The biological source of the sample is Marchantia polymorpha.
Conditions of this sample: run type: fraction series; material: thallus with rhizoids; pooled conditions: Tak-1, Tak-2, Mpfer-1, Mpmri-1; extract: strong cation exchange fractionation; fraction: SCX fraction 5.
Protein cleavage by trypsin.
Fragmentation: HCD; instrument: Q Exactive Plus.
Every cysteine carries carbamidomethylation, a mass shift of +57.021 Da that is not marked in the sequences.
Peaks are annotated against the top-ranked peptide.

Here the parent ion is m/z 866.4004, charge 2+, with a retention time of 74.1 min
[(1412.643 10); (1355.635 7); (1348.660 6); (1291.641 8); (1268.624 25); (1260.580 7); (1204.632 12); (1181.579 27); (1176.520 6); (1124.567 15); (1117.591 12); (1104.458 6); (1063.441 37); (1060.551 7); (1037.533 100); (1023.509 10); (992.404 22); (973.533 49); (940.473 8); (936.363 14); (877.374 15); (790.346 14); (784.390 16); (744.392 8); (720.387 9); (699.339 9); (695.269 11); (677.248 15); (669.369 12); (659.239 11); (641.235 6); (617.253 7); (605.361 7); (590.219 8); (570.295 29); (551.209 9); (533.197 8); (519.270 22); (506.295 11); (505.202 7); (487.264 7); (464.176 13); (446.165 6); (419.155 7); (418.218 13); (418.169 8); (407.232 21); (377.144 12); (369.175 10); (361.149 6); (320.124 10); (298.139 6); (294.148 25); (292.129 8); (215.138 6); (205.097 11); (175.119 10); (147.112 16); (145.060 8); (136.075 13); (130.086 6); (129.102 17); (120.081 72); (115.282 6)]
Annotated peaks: 147.112 y1 +K, 294.148 y2 +M(ox), 407.232 y3 +L, 570.295 y4 +Y, 669.369 y5 +V, 784.390 y6 +D, 940.473 y8 +GV, 1037.533 y9 +P, 519.270 y9²⁺, 1124.567 y10 +S, 1181.579 y11 +G, 1268.624 y12 +S, 1355.635 y13 +S, 320.124 b3 +GDF, 377.144 b4 +G, 464.176 b5 +S, 551.209 b6 +S, 695.269 b8 +GS, 1063.441 b12, 129.102 y1-H2O, 130.086 y1-NH3, 506.295 y4-CH4SO, 605.361 y5-CH4SO, 720.387 y6-CH4SO, 973.533 y9-CH4SO, 1117.591 y11-CH4SO, 446.165 b5-H2O, 533.197 b6-H2O, 590.219 b7-H2O, 677.248 b8-H2O, 145.060 a2, 292.129 a3, 205.097 internal FG, 369.175 internal PGVD, 120.081 imm F, 136.075 imm Y
Likeliest peptide: GDFGSSGSPGVDVYLM(ox)K
How sure: firm, 99%
Lower-ranked matches: none close
Elemental formula: C75H114N18O27S
Theoretical neutral mass: 1730.7822 Da
Precursor mass error: +2.4 ppm
Explained intensity: 73%
Bonds covered: 13 of 16
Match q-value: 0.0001
Measured neutral mass: 1730.786 Da